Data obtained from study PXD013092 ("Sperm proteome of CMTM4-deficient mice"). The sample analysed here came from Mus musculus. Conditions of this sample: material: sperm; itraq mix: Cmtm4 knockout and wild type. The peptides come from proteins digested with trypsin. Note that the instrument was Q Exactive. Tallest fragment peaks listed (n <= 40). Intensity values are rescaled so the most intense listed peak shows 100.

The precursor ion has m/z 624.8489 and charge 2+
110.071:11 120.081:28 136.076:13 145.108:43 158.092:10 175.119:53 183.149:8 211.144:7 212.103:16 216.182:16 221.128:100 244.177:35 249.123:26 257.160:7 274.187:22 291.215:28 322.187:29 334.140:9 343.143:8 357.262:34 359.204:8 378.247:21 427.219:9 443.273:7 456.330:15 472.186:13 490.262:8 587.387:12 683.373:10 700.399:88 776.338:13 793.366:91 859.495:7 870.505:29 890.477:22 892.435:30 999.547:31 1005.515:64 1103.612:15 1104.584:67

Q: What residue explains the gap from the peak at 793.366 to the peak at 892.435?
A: Observed 99.069, residue mass 99.068, matched to valine (V).

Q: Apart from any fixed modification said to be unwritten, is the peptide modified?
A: Yes. Present: an iTRAQ 4-plex tag on the N-terminus.

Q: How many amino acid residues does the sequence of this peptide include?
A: The peptide has 9 residues.

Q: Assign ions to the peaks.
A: 120.08 imm(F), 145.11 intact tag, 158.09 y(1)-NH3, 175.12 y(1), 216.18 a(1), 244.18 b(1), 322.19 y(2), 343.14 int(PNM), 357.26 b(2), 456.33 b(3), 472.19 int(PNME), 776.34 y(6)-NH3, 793.37 y(6), 892.44 y(7), 1005.52 y(8)

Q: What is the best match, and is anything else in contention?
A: (itraq4)-VIVPNMEFR
Conf.: 0.99